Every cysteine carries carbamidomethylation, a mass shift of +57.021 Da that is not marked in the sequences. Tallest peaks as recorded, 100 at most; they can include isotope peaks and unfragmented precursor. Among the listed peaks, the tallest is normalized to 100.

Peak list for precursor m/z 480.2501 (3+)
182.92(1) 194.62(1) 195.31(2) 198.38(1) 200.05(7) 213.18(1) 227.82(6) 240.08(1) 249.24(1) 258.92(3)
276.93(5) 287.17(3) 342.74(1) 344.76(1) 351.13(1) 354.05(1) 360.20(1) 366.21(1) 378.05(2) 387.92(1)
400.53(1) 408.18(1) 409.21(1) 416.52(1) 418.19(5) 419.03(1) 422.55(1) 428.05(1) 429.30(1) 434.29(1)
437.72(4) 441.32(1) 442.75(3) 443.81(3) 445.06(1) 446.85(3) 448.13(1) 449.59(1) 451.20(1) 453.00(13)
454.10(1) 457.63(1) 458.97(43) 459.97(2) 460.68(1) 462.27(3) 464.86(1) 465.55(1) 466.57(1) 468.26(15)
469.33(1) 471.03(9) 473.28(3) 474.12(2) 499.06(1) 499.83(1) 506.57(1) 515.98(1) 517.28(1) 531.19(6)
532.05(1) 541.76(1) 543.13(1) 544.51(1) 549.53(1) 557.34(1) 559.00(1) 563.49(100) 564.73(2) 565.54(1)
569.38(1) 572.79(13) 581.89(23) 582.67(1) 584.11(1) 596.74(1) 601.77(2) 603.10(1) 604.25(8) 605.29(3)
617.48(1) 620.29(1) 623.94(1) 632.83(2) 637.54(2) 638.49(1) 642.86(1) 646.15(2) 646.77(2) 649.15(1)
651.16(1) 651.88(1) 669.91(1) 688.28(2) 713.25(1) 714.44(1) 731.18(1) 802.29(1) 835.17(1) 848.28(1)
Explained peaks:
287.17,y6++
418.19,y8++
531.19,y10++
581.89,y11++
276.93,b2
604.25,b5
462.27,b8++
200.05,y2-H2O
572.79,y11-H2O++
473.28,b4-H2O
453.00,b8-H2O++
605.29,b5 isotope
Rank 1: M(ox)ETIIM(ox)DGKGLAK
Probability correct: 99%
Alternatives: n/a
Theoretical neutral mass: 1437.7207 Da | Share of listed intensity explained: 26% | Cleavages seen: 5 of 12 | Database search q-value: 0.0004 | Protein's organism: Trichococcus patagoniensis | Precursor neutral mass: 1437.728 Da | Residues whose order the peaks leave open: M1-E2, M6-D7, K9-K13

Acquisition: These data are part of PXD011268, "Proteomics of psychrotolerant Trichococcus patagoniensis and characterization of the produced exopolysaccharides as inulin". Organism(s): Trichococcus patagoniensis. Conditions of this sample: strain: DSM 18806T; material: cells; treatment: growth at 0 °C; extract: French press lysate, in-gel tryptic digest; fraction: gel slice c. Cleaved with trypsin. The mass spectrometer used was LTQ Orbitrap, with CID as the fragmentation method. MS2 resolution: low (0.5 m/z tolerance).